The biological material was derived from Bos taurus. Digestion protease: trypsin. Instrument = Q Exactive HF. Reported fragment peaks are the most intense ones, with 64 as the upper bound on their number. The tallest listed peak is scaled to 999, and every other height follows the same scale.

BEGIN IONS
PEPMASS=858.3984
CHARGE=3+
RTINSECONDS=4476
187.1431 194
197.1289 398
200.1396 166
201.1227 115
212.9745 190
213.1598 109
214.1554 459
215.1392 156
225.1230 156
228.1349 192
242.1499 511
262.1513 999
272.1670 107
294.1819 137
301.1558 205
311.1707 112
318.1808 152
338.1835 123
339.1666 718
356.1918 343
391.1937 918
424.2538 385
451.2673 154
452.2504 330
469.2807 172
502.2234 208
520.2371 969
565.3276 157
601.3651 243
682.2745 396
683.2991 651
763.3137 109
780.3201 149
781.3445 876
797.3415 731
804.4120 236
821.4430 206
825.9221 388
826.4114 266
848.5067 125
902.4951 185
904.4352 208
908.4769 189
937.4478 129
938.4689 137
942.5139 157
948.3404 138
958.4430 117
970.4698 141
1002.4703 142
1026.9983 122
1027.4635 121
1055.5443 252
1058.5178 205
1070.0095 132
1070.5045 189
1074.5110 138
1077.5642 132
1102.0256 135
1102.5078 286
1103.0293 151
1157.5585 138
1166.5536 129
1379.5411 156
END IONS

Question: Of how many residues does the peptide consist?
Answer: Residues: 21.

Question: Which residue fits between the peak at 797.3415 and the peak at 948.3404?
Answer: Gap of 150.9989 observed, consistent with residue mass 150.9939 for cysteine (C) with trioxidation.

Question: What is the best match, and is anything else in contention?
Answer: {"QLNIIQNAEAVHFFC[Trioxidation]NYEESR": "good, 90%"}

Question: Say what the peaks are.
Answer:
ion	m/z
y2	262.1513
y3	391.1937
y4	520.2371
y5	683.2991
y6	797.3415
y7	948.3404
y10	1379.5411
b2	242.1499
b3	356.1918
b4	469.2807
y4-H2O	502.2234
y6-NH3	780.3201
b2-NH3	225.1230
b3-H2O	338.1835
b3-NH3	339.1666
b4-H2O	451.2673
b4-NH3	452.2504
b10-H2O	1077.5642
b14-H2O^2	804.4120
a2	214.1554
internal LN-CO	200.1396
internal LN	228.1349

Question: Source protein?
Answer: 4-aminobutyrate aminotransferase, mitochondrial (ABAT, Q9BGI0), residues 61 to 81.

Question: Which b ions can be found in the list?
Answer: b2, b3 and b4.

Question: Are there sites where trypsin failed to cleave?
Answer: There are none.